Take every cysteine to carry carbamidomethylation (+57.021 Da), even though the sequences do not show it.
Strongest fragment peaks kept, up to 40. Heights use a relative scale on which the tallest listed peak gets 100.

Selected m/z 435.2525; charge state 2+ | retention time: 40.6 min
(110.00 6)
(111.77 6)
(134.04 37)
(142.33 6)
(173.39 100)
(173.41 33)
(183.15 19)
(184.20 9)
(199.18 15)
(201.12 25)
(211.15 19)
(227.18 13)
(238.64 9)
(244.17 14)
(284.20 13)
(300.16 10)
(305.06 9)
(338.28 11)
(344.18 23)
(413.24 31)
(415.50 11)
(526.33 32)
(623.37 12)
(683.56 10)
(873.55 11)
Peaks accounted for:
  134.04 y1+ +D
  344.18 y3+ +PI
  227.18 b2+ +LL
  284.20 b3+ +G
  526.33 b5+ +LE
  623.37 b6+ +P
  199.18 a2+
  300.16 internal GLE
  413.24 internal LGLE
Matches:
1) LLGLEPID, 98%
Modified residues: none | Formula: C40H68N8O13 | Theoretical neutral mass: 868.4906 Da | Precursor error: -0.2 ppm | Cleavages seen: 5 of 7 | Source protein: Cytochrome c oxidase subunit 1 (ctaD2, A0A0D8FS82) | Residues: 96-103 | Protein's organism: Ferrimicrobium acidiphilum | Specificity: one end was not made by the enzyme

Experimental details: The sample was taken from Ferrimicrobium acidiphilum DSM 19497. Digestion protease: trypsin. Fragmentation by HCD; spectra measured on Orbitrap Fusion.